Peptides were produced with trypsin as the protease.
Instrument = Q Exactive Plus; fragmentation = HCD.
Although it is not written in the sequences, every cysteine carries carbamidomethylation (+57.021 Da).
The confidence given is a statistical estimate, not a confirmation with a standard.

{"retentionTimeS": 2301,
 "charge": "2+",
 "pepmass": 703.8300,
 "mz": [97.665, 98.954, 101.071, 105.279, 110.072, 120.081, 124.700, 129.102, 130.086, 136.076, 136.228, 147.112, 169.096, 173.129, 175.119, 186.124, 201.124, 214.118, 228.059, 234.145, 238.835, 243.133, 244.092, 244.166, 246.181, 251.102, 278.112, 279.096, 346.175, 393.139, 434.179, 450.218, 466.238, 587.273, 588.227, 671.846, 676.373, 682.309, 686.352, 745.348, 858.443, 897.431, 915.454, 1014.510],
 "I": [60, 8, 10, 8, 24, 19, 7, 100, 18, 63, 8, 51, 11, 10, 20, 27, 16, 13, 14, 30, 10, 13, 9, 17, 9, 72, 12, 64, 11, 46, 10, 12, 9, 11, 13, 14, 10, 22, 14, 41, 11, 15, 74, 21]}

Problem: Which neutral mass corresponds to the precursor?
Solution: With 1.00728 as the proton mass, (m/z − 1.00728) × 2 = 1405.645 Da.

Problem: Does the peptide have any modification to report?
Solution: Nope.

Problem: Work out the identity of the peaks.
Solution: 147.112 y1, 234.145 y2, 450.218 y4, 587.273 y5, 745.348 y7, 858.443 y8, 915.454 y9, 1014.510 y10, 279.096 b2, 393.139 b3, 129.102 y1-18, 130.086 y1-17, 897.431 y9-18, 251.102 a2, 186.124 int. NV-28, 214.118 int. NV, 278.112 int. YN, 110.072 Imm-H, 136.076 Imm-Y

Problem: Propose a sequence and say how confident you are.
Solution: DYNVGITGHTDSK
Confidence: almost certain, 99%
Other candidates: none close

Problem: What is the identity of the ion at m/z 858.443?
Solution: The peak at m/z 858.443 is assigned to y8, which represents the last 8 residues (ITGHTDSK), charge 1+.

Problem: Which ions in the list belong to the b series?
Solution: b2 and b3.